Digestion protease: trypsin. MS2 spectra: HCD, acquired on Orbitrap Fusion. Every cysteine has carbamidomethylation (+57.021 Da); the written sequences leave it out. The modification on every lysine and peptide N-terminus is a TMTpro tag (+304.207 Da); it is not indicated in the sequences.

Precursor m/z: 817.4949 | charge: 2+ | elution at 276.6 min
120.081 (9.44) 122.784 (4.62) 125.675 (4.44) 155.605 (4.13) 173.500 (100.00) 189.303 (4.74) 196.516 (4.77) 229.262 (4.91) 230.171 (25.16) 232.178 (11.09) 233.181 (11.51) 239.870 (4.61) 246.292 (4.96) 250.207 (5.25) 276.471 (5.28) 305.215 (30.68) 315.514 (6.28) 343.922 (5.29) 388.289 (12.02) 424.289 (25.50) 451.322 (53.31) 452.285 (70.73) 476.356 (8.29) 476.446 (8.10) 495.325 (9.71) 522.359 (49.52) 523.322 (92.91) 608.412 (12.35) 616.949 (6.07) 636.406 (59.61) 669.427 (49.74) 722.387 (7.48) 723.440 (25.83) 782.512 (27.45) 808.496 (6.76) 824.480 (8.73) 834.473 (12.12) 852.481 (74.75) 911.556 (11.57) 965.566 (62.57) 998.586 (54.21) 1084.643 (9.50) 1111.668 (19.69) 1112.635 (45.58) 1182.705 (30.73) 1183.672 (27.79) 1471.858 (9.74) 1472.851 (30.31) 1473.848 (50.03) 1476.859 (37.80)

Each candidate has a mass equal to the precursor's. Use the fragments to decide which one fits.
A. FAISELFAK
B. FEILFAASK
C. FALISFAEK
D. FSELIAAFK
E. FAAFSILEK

Option A: FAISELFAK.

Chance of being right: 99%
Peak assignments: immonium F at 120.081; cleaved tag at 305.215; a1+ at 424.289; y1+ at 451.322; b1+ at 452.285; a2+ at 495.325; y2+ at 522.359; b2+ at 523.322; a3+ at 608.412; b3+ at 636.406; y3+ at 669.427; b4+ at 723.440; y4+ at 782.512; parent-H2O++ at 808.496; b5-H2O+ at 834.473; b5+ at 852.481; y5+ at 911.556; b6+ at 965.566; y6+ at 998.586; a7+ at 1084.643; y7+ at 1111.668; b7+ at 1112.635; y8+ at 1182.705; b8+ at 1183.672